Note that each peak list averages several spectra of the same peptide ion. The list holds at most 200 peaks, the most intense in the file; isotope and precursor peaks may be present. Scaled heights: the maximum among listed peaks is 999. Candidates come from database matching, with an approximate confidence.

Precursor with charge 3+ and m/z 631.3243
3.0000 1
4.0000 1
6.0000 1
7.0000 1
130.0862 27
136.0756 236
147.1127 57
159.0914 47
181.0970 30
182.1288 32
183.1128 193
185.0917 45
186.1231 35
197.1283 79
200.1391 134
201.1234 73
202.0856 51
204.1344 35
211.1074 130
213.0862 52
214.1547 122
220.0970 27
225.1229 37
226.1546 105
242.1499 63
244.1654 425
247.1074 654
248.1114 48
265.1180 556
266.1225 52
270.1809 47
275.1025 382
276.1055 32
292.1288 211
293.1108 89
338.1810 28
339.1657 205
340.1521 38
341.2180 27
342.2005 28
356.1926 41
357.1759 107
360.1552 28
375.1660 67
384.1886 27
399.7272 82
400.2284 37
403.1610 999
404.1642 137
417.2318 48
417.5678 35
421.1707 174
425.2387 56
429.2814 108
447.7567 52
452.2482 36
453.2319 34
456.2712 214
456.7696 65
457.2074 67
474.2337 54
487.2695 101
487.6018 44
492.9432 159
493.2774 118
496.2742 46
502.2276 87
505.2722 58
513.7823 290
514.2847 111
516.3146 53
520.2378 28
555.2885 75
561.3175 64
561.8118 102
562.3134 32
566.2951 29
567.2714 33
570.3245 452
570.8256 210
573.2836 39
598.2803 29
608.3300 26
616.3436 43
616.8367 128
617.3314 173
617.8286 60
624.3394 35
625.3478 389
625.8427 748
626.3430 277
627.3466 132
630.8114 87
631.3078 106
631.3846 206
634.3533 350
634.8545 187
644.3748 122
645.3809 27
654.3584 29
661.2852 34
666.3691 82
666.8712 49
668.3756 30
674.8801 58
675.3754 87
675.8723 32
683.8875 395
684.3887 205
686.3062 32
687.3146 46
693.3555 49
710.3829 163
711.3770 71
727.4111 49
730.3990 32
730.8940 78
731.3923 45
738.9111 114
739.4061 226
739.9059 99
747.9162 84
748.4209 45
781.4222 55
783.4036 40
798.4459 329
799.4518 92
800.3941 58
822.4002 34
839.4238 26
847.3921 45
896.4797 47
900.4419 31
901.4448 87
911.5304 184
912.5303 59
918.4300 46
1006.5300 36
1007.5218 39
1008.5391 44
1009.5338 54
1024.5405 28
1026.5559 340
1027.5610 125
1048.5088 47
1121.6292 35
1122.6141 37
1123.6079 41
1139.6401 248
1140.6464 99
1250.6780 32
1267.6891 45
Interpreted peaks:
147.1127 y1
244.1654 y2
429.2814 y4
516.3146 y5
644.3748 y6
566.2951 y10++
293.1108 b2
421.1707 b3
520.2378 b4
130.0862 y1-NH3
226.1546 y2-H2O
275.1025 b2-H2O
403.1610 b3-H2O
502.2276 b4-H2O
265.1180 a2
341.2180 internal-VQL
342.2005 internal-LDI
356.1926 internal-QVQ
357.1759 internal-QLD
404.1642 internal-M[Carbamidomethyl]QS
136.0756 immonium Y
266.1225 a2 iso1
276.1055 b2-H2O iso1
645.3809 y6 iso1
Proposed sequence: EYQVQLDIAM[Carbamidomethyl]QSGKPK
How sure: secure, 98%
Chemical formula: C82H134N22O27S; Bond coverage: 9 of 15; Source protein: Elongation factor Ts (tsf, P0A6P1); Residues whose order the peaks leave open: E1-Y2, Q5-L6, D7-M10, G13-K14

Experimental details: Sample species: Escherichia coli. Ions fragmented via HCD.